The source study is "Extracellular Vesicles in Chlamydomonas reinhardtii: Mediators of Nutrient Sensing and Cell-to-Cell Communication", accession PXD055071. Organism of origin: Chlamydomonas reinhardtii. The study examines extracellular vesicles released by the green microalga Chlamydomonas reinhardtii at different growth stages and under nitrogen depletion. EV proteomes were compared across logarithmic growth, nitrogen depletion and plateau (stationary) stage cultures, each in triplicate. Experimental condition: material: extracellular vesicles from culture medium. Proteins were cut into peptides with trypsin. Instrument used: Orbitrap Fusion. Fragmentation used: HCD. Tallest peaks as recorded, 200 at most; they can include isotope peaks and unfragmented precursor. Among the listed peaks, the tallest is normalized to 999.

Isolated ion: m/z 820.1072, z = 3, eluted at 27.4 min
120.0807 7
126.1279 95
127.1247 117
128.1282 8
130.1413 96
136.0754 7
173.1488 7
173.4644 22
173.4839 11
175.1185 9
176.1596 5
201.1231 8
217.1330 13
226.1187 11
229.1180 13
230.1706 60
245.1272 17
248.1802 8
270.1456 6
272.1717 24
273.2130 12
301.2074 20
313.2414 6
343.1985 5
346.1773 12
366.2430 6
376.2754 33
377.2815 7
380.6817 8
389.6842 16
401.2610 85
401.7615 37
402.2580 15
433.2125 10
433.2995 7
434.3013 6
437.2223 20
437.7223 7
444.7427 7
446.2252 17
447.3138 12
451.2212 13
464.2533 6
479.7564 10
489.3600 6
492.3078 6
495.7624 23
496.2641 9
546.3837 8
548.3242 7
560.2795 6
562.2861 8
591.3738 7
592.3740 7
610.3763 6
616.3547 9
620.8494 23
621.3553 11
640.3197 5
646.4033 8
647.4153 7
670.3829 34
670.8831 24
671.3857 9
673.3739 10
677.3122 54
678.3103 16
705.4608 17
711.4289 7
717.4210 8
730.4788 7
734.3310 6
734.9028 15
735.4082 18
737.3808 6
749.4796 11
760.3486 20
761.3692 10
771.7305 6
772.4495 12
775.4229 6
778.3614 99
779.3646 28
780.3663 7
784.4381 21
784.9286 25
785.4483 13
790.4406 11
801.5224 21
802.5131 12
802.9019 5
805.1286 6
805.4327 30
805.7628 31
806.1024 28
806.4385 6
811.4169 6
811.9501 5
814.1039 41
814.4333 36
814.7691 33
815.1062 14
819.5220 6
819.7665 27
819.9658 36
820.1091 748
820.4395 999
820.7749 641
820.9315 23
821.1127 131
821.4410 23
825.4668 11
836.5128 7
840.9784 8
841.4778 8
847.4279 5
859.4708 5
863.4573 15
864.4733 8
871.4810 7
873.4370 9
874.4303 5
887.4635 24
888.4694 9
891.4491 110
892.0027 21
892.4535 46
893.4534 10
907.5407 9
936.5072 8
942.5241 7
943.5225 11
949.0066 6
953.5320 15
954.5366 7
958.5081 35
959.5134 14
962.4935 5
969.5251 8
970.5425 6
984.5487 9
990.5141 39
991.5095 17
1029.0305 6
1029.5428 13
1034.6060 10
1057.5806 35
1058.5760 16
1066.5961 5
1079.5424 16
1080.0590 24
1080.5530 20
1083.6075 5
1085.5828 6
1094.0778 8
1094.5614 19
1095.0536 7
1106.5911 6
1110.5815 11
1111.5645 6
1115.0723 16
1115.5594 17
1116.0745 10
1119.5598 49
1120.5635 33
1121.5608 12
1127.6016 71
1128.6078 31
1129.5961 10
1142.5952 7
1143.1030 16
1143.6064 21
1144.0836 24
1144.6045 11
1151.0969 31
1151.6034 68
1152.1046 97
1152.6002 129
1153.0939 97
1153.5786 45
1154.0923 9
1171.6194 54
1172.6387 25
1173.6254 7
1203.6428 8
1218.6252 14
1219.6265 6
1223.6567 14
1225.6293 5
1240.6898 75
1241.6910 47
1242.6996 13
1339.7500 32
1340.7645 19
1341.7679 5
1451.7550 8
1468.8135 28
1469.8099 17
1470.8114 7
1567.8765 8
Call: [+229.1629]-ATC[+57.0215]DTIVEVLN[-17.0265]GGDATK[+229.1629]PR
How sure: moderate, 70%
Other contenders: none of these (very low, 30%)
Matched peaks: 126.1279 reporter ion; 127.1247 reporter ion; 128.1282 reporter ion; 130.1413 reporter ion; 175.1185 y1+; 201.1231 int(VE-CO); 229.1180 int(VE); 230.1706 cleaved tag; 272.1717 y2+; 273.2130 a1+; 301.2074 b1+; 401.2610 y5++; 401.7615 y5++ isotope; 402.2580 b2+; 562.2861 b3+; 620.8494 y10++; 621.3553 y10++ isotope; 670.3829 y11++; 670.8831 y11++ isotope; 671.3857 y11++ 2nd isotope; 677.3122 b4+; 678.3103 b4+ isotope; 730.4788 y4+; 734.9028 y12++; 735.4082 y12++ isotope; 760.3486 b5-H2O+; 775.4229 y13-H2O++; 778.3614 b5+; 779.3646 b5+ isotope; 780.3663 b5+ 2nd isotope; 784.4381 y13++; 801.5224 y5+; 814.1039 precursor-H2O+++; 814.4333 precursor-H2O+++ isotope; 814.7691 precursor-H2O+++ 2nd isotope; 815.1062 precursor-H2O+++ 3rd isotope; 820.1091 precursor+++; 820.4395 precursor+++ isotope; 820.7749 precursor+++ 2nd isotope; 821.1127 precursor+++ 3rd isotope; 840.9784 y14++; 841.4778 y14++ isotope; 873.4370 b6-H2O+; 891.4491 b6+; 892.4535 b6+ isotope; 893.4534 b6+ 2nd isotope; 949.0066 y16++; 990.5141 b7+; 991.5095 b7+ isotope; 1029.0305 y17++; 1079.5424 y18++; 1094.0778 b17++; 1110.5815 y9-NH3+; 1119.5598 b8+; 1120.5635 b8+ isotope; 1121.5608 b8+ 2nd isotope; 1127.6016 y9+; 1128.6078 y9+ isotope; 1142.5952 b18++; 1143.1030 b18++ isotope; 1143.6064 b18++ 2nd isotope; 1218.6252 b9+; 1219.6265 b9+ isotope; 1223.6567 y10-NH3+; 1240.6898 y10+; 1241.6910 y10+ isotope; 1242.6996 y10+ 2nd isotope; 1339.7500 y11+; 1340.7645 y11+ isotope; 1341.7679 y11+ 2nd isotope; 1451.7550 y12-NH3+; 1468.8135 y12+; 1469.8099 y12+ isotope; 1470.8114 y12+ 2nd isotope; 1567.8765 y13+